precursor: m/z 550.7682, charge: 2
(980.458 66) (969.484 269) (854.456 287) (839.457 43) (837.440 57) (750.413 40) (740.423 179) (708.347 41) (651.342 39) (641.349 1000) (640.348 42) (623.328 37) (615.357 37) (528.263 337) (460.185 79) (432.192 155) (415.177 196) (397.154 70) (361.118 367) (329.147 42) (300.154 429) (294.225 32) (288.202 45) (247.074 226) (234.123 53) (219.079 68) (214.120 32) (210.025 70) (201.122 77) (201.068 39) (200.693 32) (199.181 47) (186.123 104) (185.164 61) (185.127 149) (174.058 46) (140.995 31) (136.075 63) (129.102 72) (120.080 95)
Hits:
- MDNVLIDDR[Label:13C(6)15N(4)] (confidence 99%)
Modifications: a heavy SILAC label on R9
Matched intensity: 77%
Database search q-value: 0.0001
Taxon: Homo sapiens
Observed mass: 1099.522 Da
Interpreted peaks: 641.349 y5+, 300.154 y2+, 361.118 b3+, 528.263 y4+, 854.456 y7+, 969.484 y8+, 247.074 b2+, 415.177 y3+, 740.423 y6+, 432.192 a4+, 185.127 y1+, 186.123 int(NV-CO), 460.185 b4+, 219.079 a2+, 837.440 y7-NH3+, 329.147 int(DNV), 214.120 int(NV)

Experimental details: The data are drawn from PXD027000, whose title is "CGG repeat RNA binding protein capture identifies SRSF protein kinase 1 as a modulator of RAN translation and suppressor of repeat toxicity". Organism: Homo sapiens. Triplex SILAC HEK293T, PP7-tagged RNA baits captured with PCP-3xFLAG on M2 FLAG beads; on-bead DTT reduction and trypsin digestion; 50 cm PepMap C18 nano-LC, 180 min gradient; Orbitrap Fusion. Recorded for this sample: strain: HEK293T; material: cells; extract: FLAG pull-down of PP7-tagged RNA. Proteins were digested with trypsin. The peptide ions were fragmented by HCD; the mass spectrometer was Orbitrap Fusion.